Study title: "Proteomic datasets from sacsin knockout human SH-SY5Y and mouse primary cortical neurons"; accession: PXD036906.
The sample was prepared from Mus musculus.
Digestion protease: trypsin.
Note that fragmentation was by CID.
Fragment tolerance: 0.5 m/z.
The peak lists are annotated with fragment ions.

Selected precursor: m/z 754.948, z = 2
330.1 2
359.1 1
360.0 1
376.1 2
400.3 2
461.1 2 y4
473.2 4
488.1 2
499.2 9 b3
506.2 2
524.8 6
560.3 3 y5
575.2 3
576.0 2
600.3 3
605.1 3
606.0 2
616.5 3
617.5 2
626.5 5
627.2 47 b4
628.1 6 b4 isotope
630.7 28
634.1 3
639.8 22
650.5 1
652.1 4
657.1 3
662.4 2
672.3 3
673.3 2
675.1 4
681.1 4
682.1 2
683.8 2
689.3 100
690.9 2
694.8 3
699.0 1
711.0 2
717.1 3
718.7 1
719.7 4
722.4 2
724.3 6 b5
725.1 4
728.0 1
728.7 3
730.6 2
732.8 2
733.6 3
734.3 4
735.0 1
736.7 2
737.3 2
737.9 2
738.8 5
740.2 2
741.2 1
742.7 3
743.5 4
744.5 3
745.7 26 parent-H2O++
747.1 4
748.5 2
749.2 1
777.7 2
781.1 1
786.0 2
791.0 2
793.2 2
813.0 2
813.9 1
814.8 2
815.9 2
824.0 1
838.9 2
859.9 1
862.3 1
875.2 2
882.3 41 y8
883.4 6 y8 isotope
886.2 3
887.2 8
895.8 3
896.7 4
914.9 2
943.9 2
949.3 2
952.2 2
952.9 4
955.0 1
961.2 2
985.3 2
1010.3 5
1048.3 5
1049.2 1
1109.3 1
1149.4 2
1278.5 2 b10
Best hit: [+229.1629]-AVVQPPQVTEVL
How sure: 99%
Mods: a TMT 6/10/11-plex tag on the N-terminus; Bond coverage: 6 of 11; From protein: MAP7 domain-containing protein 1 (Map7d1, A2AJI0); Location: 835-846; Taxon: Mus musculus; Observed mass: 1507.881 Da